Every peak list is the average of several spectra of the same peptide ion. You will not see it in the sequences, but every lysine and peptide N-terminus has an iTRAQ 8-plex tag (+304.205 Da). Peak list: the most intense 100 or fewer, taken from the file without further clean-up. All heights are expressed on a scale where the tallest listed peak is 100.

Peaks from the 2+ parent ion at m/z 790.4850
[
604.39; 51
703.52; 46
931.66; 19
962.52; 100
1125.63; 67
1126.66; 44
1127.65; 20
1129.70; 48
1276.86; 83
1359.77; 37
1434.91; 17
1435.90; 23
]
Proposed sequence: GEIVNIAQK [90%]
Monoisotopic mass: 1578.9555 Da
Ions assigned:
604.39 b3+
1129.70 b8+
703.52 b4+

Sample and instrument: In terms of species, the sample is from Arabidopsis thaliana. Spectra were acquired by CID fragmentation. Fragment tolerance: 0.5 m/z.